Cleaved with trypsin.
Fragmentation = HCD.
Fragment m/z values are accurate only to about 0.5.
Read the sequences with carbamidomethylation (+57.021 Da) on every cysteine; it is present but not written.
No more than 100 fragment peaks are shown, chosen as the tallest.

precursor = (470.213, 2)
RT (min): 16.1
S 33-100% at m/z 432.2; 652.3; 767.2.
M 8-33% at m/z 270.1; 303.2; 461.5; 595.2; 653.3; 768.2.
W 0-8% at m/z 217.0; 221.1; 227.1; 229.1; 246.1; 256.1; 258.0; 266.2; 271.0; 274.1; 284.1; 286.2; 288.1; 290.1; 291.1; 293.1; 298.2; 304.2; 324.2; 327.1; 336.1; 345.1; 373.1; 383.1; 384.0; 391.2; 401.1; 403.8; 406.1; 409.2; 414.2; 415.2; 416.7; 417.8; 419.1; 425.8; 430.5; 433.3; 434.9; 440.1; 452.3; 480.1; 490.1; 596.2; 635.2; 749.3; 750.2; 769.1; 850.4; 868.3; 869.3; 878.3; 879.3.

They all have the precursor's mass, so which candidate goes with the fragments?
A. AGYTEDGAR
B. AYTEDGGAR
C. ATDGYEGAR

C fits best. The b and y ion matches total 8 for A, 5 for B and 14 for C.

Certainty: 99%
Ions assigned: 767.2 y7; 652.3 y6; 432.2 y4; 768.2 y7 M+1; 303.2 y3; 595.2 y5; 653.3 y6 M+1; 461.5 parent-H2O 2+; 270.1 b3-H2O; 868.3 y8; 749.3 y7-H2O; 433.3 y4 M+1; 596.2 y5 M+1; 850.4 y8-H2O; 414.2 y4-H2O; 345.1 b4; 298.2 y5 2+; 869.3 y8 M+1